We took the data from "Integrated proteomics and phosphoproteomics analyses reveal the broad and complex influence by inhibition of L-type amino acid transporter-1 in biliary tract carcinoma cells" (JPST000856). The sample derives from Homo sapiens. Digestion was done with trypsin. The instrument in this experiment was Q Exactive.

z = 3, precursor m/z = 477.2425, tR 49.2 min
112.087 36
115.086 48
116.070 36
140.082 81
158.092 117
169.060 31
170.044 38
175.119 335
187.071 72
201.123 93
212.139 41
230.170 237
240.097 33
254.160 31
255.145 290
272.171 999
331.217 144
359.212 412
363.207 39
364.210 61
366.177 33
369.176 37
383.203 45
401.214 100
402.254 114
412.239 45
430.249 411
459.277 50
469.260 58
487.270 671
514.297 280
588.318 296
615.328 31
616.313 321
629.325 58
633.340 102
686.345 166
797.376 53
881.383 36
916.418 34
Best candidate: (+229.16)-EAGEQGDIEPR
Confidence: secure, 99%
Formula: C56[13C]4H97N16[15N]O23
Calculated monoisotopic mass: 1428.7048 Da
Mass error: +0.6 ppm
Matched intensity: 88%
Source protein: Ras GTPase-activating protein-binding protein 1 (G3BP1, Q13283)
Position in protein: 321-331
Organism: Homo sapiens
Order not shown by the fragments: none
Ions assigned: 112.087 imm(R-NH3) | 158.092 y1-NH3 | 169.060 GE-H2O internal | 175.119 y1 | 187.071 GE internal | 230.170 tag ion | 254.160 y2-H2O | 255.145 y2-NH3 | 272.171 y2 | 331.217 a1 | 359.212 b1 | 383.203 y3-H2O | 401.214 y3 | 402.254 a2 | 412.239 b2-H2O | 430.249 b2 | 459.277 a3 | 469.260 b3-H2O | 487.270 b3 | 514.297 y4 | 588.318 a4 | 616.313 b4 | 629.325 y5 | 686.345 y6 | 797.376 y7-NH3 | 916.418 b7